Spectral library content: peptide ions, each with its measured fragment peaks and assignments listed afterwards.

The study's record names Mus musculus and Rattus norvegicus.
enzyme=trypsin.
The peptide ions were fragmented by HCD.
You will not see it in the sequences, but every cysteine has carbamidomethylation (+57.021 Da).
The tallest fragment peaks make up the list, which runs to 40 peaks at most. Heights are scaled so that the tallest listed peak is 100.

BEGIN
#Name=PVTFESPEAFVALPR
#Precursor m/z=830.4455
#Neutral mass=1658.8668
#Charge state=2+
No.;mass/charge;I(rel);label
1;1464.7604;46;
2;1463.7729;17;
3;1363.7155;29;
4;1362.7096;12;y12
5;1216.6477;37;
6;1215.6392;25;y11
7;1087.5966;64;y10 isotope
8;1086.5975;58;y10
9;1045.5581;7;
10;1000.5694;99;y9 isotope
11;999.5652;90;y9
12;932.4817;8;
13;903.5125;7;
14;821.9391;7;
15;773.4680;16;y7
16;702.4320;8;y6
17;661.3214;8;b6
18;643.3013;8;
19;574.2896;12;b5
20;456.2949;13;y4
21;445.2475;7;b4
22;427.2328;10;b4-H2O
23;385.2584;8;y3
24;378.1684;9;int. TFE
25;302.7675;7;
26;298.1772;57;b3
27;280.1667;23;b3-H2O
28;272.1738;21;y2
29;255.1479;9;y2-NH3
30;254.1515;7;
31;249.1244;27;int. TF
32;221.1292;32;int. TF-CO
33;201.1244;11;int. VT
34;197.1293;67;b2
35;175.1202;10;y1
36;169.1343;100;a2
37;136.0762;10;
38;129.1028;11;
39;120.0816;18;imm(F)
40;110.0719;8;
END
Certainty: very strong, 99%

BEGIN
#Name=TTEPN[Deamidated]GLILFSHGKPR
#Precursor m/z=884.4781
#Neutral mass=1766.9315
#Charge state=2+
No.;mass/charge;I(rel);label
1;1437.8119;19;y13 isotope
2;1436.8000;14;y13
3;1340.7631;12;y12 isotope
4;1339.7554;10;y12
5;1225.7313;10;y11 isotope
6;1224.7289;8;y11
7;1168.6942;5;
8;1055.6218;18;y9 isotope
9;1054.6218;14;y9
10;941.5363;34;y8
11;828.4479;28;y7
12;774.9198;14;y14-NH3++
13;774.4232;6;y14-H2O++
14;719.4078;100;y13++ isotope
15;718.9067;59;y13++
16;710.3990;11;y13-NH3++
17;681.3805;22;y6
18;670.8828;13;y12++ isotope
19;670.3816;10;y12++
20;613.3680;22;y11++ isotope
21;612.8681;16;y11++
22;594.3511;10;y5
23;586.9683;5;
24;496.2791;12;int. PN[Deamidated]GLI
25;468.2844;9;
26;457.2888;12;y4
27;383.1945;12;int. PN[Deamidated]GL
28;381.1433;7;
29;355.1982;8;
30;314.1354;15;b3-H2O
31;302.7746;6;
32;286.1416;5;int. N[Deamidated]GL
33;272.1726;20;y2
34;270.1098;9;int. PN[Deamidated]G
35;203.1030;9;b2
36;185.0930;32;b2-H2O
37;175.1203;5;y1
38;175.1081;6;a2
39;130.0871;6;
40;102.0557;5;imm(E)
END
Certainty: very strong, 98%